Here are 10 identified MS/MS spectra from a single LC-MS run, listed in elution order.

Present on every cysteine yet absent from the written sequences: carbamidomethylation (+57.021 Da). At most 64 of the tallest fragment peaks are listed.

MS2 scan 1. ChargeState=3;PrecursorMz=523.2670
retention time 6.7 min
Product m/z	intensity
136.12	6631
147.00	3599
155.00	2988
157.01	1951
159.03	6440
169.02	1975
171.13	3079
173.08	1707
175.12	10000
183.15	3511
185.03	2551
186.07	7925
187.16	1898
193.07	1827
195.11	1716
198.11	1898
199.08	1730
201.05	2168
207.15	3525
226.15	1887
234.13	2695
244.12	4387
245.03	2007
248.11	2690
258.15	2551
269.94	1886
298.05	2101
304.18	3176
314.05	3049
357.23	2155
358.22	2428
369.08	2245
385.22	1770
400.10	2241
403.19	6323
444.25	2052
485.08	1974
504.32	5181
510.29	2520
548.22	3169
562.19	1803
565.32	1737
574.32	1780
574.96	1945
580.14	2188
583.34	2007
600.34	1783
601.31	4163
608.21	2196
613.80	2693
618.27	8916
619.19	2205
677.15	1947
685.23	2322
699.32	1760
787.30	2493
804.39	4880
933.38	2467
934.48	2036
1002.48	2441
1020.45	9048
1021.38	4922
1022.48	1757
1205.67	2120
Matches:
* KAYGKSEWNTVER	99%
Formula: C69H106N20O22 | Intensity explained: 47% | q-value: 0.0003
Assignments:
| m/z | ion |
|---|---|
| 136.12 | imm Y |
| 159.03 | imm W |
| 175.12 | y(1) |
| 304.18 | y(2) |
| 385.22 | y(3)-H2O |
| 403.19 | y(3) |
| 504.32 | y(4) |
| 548.22 | b(5) |
| 574.96 | y(9)++ |
| 583.34 | b(10)++ |
| 600.34 | y(5)-H2O |
| 601.31 | y(5)-NH3 |
| 618.27 | y(5) |
| 619.19 | y(5) iso1 |
| 685.23 | y(11)++ |
| 804.39 | y(6) |
| 933.38 | y(7) |
| 1002.48 | y(8)-H2O |
| 1020.45 | y(8) |
| 1021.38 | y(8) iso1 |
| 1205.67 | y(10) |

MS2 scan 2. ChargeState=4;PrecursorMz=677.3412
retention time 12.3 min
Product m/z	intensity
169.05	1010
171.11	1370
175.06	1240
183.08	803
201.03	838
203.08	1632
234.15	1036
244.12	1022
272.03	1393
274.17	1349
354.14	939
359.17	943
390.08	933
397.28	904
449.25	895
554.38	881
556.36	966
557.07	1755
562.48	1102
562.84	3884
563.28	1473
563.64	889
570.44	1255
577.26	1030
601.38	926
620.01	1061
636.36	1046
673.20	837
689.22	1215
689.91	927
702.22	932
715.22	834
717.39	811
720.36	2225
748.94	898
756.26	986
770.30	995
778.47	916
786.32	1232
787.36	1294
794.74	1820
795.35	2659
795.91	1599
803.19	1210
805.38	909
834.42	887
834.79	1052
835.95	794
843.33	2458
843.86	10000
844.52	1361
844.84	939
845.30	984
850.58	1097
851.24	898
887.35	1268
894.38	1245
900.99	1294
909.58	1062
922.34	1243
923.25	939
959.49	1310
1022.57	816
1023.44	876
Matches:
* SDSDKSSSQVPPILQETDKSKSNTK	90%
Formula: C111H188N32O46 | Intensity explained: 29% | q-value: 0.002
Assignments:
| m/z | ion |
|---|---|
| 175.06 | a(2) |
| 203.08 | b(2) |
| 272.03 | b(3)-H2O |
| 354.14 | b(7)++ |
| 449.25 | y(4) |
| 562.84 | y(15)+++ |
| 577.26 | y(5) |
| 673.20 | parent-H2O++++ |
| 689.91 | y(12)++ |
| 843.86 | y(15)++ |
| 922.34 | b(9) |
| 923.25 | b(9) iso1 |

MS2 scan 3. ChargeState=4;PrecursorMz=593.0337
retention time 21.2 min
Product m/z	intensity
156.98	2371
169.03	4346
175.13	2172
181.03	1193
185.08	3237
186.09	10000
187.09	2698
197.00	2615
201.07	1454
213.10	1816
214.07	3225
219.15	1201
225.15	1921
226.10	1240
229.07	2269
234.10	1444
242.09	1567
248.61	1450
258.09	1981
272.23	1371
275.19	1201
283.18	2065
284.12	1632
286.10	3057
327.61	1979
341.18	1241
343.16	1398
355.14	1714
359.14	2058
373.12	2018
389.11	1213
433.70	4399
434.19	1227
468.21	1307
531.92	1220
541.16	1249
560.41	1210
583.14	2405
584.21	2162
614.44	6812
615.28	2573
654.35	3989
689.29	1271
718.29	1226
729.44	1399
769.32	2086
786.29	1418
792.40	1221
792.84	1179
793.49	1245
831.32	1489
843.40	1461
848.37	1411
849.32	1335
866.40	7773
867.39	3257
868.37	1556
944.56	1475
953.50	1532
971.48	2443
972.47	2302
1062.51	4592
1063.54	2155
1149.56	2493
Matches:
* MPGMSPANPSLHSPVPDASHSPR	99%
Formula: C100H157N31O32S2 | Intensity explained: 39% | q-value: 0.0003
Assignments:
| m/z | ion |
|---|---|
| 175.13 | y(1) |
| 201.07 | a(2) |
| 229.07 | b(2) |
| 248.61 | y(4)++ |
| 258.09 | a(3) |
| 272.23 | y(2) |
| 286.10 | b(3) |
| 341.18 | y(3)-H2O |
| 359.14 | y(3) |
| 389.11 | a(4) |
| 433.70 | y(8)++ |
| 531.92 | y(10)++ |
| 583.14 | y(5) or b(6)-H2O |
| 654.35 | y(6) |
| 769.32 | y(7) |
| 786.29 | b(8) |
| 848.37 | y(8)-H2O |
| 866.40 | y(8) |
| 867.39 | y(8) iso1 |
| 1062.51 | y(10) |
| 1063.54 | y(10) iso1 |
| 1149.56 | y(11) |

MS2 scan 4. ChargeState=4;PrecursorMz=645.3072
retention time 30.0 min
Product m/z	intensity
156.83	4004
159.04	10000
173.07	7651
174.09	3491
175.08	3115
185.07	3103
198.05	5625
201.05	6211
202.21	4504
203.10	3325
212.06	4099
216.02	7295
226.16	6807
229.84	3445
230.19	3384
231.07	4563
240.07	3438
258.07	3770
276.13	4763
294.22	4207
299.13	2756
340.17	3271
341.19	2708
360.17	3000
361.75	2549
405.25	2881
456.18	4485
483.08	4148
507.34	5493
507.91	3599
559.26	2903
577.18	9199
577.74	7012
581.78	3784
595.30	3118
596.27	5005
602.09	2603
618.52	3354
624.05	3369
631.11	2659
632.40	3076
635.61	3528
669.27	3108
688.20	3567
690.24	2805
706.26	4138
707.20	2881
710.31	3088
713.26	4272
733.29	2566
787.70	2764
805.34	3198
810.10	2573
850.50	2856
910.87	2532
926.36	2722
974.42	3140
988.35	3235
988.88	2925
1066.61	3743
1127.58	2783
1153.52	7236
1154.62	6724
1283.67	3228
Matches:
* QKWAVDPQNTAWSNDDSKFGQR	90%
Formula: C112H164N34O37 | Intensity explained: 16% | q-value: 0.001
Assignments:
| m/z | ion |
|---|---|
| 159.04 | imm W |
| 360.17 | y(3) |
| 361.75 | y(6)++ |
| 507.34 | y(4) |
| 635.61 | y(5) |
| 706.26 | y(12)++ |
| 926.36 | y(16)++ |
| 1066.61 | y(9) |
| 1153.52 | y(10) |

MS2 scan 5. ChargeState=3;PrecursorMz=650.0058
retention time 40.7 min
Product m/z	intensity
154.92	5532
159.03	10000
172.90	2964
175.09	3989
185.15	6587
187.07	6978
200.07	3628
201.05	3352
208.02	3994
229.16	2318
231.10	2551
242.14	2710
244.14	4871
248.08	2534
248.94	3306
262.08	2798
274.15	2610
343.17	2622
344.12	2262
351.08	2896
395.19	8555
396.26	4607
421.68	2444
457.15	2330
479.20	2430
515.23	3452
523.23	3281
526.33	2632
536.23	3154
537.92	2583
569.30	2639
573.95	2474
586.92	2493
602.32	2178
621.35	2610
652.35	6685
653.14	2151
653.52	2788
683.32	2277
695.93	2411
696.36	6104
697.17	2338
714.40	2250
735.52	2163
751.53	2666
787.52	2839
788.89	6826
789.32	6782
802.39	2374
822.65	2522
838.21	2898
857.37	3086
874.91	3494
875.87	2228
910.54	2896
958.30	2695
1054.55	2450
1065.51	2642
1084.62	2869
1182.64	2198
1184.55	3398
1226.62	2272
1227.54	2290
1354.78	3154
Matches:
* GAAGDWGERANQVLKFTK	90%
Formula: C86H134N26O26 | Intensity explained: 27% | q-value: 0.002
Assignments:
| m/z | ion |
|---|---|
| 159.03 | imm W |
| 200.07 | b(3) |
| 229.16 | a(4) |
| 231.10 | y(2)-NH3 |
| 248.08 | y(2) |
| 262.08 | y(4)++ |
| 395.19 | y(3) |
| 523.23 | y(4) |
| 526.33 | y(13)+++ |
| 696.36 | y(12)++ |
| 735.52 | y(6) |
| 788.89 | y(13)++ |
| 874.91 | y(15)++ |
| 910.54 | y(16)++ |

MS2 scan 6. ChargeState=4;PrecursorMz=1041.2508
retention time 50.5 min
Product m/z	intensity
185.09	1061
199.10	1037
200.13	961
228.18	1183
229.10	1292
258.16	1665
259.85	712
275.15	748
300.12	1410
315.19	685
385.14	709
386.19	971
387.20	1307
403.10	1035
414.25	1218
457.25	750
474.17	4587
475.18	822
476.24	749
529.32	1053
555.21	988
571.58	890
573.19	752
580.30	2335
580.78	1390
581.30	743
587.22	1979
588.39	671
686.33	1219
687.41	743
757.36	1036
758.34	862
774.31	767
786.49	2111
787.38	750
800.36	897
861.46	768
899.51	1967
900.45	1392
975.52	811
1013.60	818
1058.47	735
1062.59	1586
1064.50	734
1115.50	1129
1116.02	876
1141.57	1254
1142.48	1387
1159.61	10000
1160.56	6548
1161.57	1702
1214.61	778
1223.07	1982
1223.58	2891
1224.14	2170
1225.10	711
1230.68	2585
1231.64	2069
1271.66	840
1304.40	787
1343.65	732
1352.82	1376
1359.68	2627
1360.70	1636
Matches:
* VSKVDTGVILEEGELKDDGEDSEMQVEAPSDSSVIAQQK	99%
Formula: C173H285N45O71S | Intensity explained: 71% | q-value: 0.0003
Assignments:
| m/z | ion |
|---|---|
| 258.16 | y(2)-NH3 |
| 275.15 | y(2) |
| 315.19 | b(3) |
| 385.14 | y(3)-H2O |
| 386.19 | y(3)-NH3 or a(4) |
| 387.20 | y(7)++ |
| 403.10 | y(3) |
| 414.25 | b(4) |
| 457.25 | y(4)-NH3 |
| 474.17 | y(4) |
| 475.18 | y(4) iso1 |
| 529.32 | b(5) |
| 571.58 | b(11)++ |
| 580.30 | y(11)++ |
| 587.22 | y(5) |
| 588.39 | y(5) iso1 |
| 686.33 | y(6) |
| 687.41 | b(7) |
| 786.49 | b(8) |
| 787.38 | b(8) iso1 |
| 899.51 | b(9) |
| 900.45 | b(9) iso1 |
| 975.52 | y(9) |
| 1062.59 | y(10) |
| 1115.50 | b(21)++ |
| 1141.57 | b(11) or y(11)-H2O |
| 1142.48 | y(11)-NH3 |
| 1159.61 | y(11) |
| 1160.56 | y(11) iso1 |
| 1223.07 | b(23)++ |
| 1224.14 | y(23)-H2O++ |
| 1230.68 | y(12) |
| 1231.64 | y(12) iso1 |
| 1343.65 | b(25)-H2O++ |
| 1352.82 | b(25)++ |
| 1359.68 | y(13) |
| 1360.70 | y(13) iso1 |

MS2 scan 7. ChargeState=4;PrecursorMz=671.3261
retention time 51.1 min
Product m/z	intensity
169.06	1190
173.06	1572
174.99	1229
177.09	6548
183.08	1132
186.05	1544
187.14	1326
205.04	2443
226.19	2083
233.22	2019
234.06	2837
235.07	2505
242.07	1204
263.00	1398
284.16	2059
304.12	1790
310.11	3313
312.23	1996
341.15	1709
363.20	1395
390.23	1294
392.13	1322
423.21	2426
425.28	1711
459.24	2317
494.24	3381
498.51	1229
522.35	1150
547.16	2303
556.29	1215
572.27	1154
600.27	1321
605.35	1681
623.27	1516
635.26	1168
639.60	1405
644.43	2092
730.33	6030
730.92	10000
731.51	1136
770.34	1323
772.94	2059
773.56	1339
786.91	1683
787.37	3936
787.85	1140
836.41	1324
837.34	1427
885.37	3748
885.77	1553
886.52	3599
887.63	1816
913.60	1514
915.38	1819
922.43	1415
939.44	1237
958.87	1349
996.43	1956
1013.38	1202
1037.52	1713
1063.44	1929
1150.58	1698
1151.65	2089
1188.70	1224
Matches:
* TANSHLSNLVLHGDIPQDFEMESK	99%
Formula: C115H180N32O40S | Intensity explained: 30% | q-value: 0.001
Assignments:
| m/z | ion |
|---|---|
| 173.06 | b(2) |
| 234.06 | y(2) |
| 363.20 | y(3) |
| 494.24 | y(4) |
| 600.27 | b(17)+++ |
| 605.35 | y(5)-H2O |
| 623.27 | y(5) |
| 644.43 | b(12)++ |
| 730.33 | b(14)++ |
| 770.34 | y(6) |
| 787.37 | b(15)++ |
| 885.37 | y(7) |
| 996.43 | y(8)-NH3 |
| 1013.38 | y(8) |
| 1037.52 | b(10) |
| 1150.58 | b(11) |
| 1151.65 | b(21)-H2O++ |

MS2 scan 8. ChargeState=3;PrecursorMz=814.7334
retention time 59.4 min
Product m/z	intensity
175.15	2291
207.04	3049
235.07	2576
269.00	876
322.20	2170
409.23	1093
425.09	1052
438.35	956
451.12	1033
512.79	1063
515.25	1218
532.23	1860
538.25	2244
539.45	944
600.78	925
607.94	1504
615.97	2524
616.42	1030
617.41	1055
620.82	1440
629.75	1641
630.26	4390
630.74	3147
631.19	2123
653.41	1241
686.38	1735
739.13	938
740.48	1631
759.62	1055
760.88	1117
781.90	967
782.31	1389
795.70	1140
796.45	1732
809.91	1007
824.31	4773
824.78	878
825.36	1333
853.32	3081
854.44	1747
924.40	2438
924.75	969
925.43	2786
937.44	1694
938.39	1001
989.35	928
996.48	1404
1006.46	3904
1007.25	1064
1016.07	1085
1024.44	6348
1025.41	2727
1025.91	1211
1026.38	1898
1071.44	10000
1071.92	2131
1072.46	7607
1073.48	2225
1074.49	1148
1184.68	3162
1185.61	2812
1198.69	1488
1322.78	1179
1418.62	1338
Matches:
* NRNFYELSPHIFALSDEAYR	99%
Formula: C111H160N30O33 | Intensity explained: 51% | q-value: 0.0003
Assignments:
| m/z | ion |
|---|---|
| 175.15 | y(1) |
| 409.23 | y(3) |
| 512.79 | b(8)++ |
| 515.25 | b(4)-NH3 |
| 532.23 | b(4) |
| 538.25 | y(4) |
| 539.45 | y(4) iso1 |
| 620.82 | b(10)-H2O++ |
| 630.26 | b(10)++ |
| 686.38 | b(11)++ |
| 795.70 | b(13)++ |
| 809.91 | y(14)++ |
| 824.31 | b(6) |
| 853.32 | y(7) |
| 854.44 | y(7) iso1 |
| 924.40 | y(8) |
| 937.44 | b(7) |
| 938.39 | b(7) iso1 |
| 996.48 | a(8) |
| 1006.46 | b(8)-H2O |
| 1024.44 | b(8) |
| 1025.41 | b(8) iso1 |
| 1071.44 | y(9) |
| 1184.68 | y(10) |
| 1185.61 | y(10) iso1 |
| 1418.62 | y(12) |

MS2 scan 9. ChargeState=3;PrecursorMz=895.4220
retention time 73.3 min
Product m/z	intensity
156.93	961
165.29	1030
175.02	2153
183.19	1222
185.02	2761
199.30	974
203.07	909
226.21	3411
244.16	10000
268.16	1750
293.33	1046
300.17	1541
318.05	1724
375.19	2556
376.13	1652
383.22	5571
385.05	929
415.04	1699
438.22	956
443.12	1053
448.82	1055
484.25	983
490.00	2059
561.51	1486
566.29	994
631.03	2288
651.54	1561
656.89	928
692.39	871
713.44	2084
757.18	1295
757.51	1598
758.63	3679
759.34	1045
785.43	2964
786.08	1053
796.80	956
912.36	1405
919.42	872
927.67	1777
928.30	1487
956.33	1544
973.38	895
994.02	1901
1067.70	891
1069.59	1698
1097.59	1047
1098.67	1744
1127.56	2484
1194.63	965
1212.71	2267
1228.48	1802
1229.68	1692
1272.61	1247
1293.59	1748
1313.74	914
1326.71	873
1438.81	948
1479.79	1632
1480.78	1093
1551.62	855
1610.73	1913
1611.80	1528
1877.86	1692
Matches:
* DSDDGPIMWVRPGEQMIPVADMPK	90%
Formula: C116H182N30O37S3 | Intensity explained: 28% | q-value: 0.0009
Assignments:
| m/z | ion |
|---|---|
| 175.02 | a(2) |
| 185.02 | b(2)-H2O |
| 203.07 | b(2) |
| 226.21 | y(2)-H2O |
| 244.16 | y(2) |
| 318.05 | b(3) |
| 375.19 | y(3) |
| 415.04 | b(4)-H2O |
| 490.00 | b(5) or y(4) |
| 927.67 | y(16)++ |
| 1272.61 | b(11) |

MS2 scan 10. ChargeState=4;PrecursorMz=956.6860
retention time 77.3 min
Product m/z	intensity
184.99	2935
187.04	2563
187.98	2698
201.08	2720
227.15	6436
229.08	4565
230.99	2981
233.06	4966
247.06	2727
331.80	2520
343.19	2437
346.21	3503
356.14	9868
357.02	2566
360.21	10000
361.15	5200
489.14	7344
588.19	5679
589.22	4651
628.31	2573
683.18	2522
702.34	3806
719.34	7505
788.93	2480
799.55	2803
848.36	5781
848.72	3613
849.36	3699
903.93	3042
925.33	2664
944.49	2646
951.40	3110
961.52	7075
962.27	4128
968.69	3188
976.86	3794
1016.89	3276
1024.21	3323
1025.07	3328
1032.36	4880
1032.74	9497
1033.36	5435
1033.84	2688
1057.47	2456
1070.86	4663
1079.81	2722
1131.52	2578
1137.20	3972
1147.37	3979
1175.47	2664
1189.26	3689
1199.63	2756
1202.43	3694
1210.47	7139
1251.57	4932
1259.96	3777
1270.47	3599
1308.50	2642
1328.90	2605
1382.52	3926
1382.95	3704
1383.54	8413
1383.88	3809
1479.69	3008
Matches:
* MEEETEVRESEKQQDSQPEEVMDVLEMVENVK	90%
Formula: C156H255N41O64S3 | Intensity explained: 33% | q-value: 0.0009
Assignments:
| m/z | ion |
|---|---|
| 233.06 | a(2) |
| 343.19 | y(3)-NH3 |
| 360.21 | y(3) |
| 489.14 | y(4) |
| 719.34 | y(6) |
| 848.36 | y(7) |
| 925.33 | b(15)++ |
| 944.49 | y(8)-NH3 |
| 961.52 | y(8) |
| 968.69 | b(16)++ |
| 1032.74 | b(17)++ |
| 1079.81 | b(27)+++ |
| 1175.47 | y(10) |
| 1202.43 | b(10)-H2O |
| 1210.47 | b(20)++ |
| 1259.96 | b(21)++ |
| 1382.52 | b(23)++ |

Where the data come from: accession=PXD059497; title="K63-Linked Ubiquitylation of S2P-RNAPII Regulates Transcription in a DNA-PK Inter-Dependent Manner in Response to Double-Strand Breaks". The material is from Homo sapiens. Sample conditions: strain: U2OS; material: cell lysate immunoprecipitate; treatment: neocarzinostatin; time: 2 h; antibody: control IgG; extract: immunoprecipitation, on-bead digestion. The digest was prepared with trypsin. Instrument: Orbitrap Fusion Lumos; fragmentation: HCD. Fragments were measured at unit resolution, so match them within 0.5 m/z.